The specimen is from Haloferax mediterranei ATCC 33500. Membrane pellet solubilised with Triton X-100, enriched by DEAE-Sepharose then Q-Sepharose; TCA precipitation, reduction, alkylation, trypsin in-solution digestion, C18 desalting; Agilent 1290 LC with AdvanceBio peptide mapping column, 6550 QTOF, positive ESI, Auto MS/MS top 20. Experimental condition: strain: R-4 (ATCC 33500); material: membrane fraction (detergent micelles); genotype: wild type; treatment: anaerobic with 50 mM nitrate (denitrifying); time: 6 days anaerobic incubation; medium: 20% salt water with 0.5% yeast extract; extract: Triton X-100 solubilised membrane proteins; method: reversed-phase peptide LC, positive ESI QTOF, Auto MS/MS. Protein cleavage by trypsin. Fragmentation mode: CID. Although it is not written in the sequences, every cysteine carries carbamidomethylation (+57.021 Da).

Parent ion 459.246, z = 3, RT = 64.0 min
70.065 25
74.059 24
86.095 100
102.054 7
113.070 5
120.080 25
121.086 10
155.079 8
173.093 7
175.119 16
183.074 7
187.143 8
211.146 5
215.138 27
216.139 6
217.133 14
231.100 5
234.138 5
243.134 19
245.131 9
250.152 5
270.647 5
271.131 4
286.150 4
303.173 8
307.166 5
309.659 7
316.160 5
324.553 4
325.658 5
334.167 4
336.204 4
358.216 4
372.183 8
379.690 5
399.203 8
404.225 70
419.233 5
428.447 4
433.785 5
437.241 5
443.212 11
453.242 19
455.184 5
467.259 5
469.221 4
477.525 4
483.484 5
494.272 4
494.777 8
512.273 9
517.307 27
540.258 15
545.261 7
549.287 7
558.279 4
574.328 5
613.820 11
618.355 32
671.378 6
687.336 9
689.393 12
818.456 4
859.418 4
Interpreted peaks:
175.119  y(1)
303.173  y(2)
404.225  y(3)
517.307  y(4)
618.355  y(5)
689.393  y(6)
467.259  y(8)^2+
243.134  b(2)
372.183  b(3)
443.212  b(4)
540.258  b(5)
687.336  b(6)
859.418  b(8)
286.150  y(2)-NH3
250.152  y(4)-H2O^2+
671.378  y(6)-H2O
818.456  y(7)-H2O
494.272  y(9)-NH3^2+
215.138  a(2)
512.273  a(5)
453.242  precursor-H2O^3+
173.093  int. AT
70.065  imm P
74.059  imm T
86.095  imm L/I
102.054  imm E
120.080  imm F
Peptide: IEEAPFATLTQR (firm, 99%)
Mods: none
Cleavages seen: 10 of 11
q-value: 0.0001
Protein match: ABC transporter substrate-binding protein (dppA, I3R0P6)
Species: Haloferax mediterranei
Precursor neutral mass: 1374.716 Da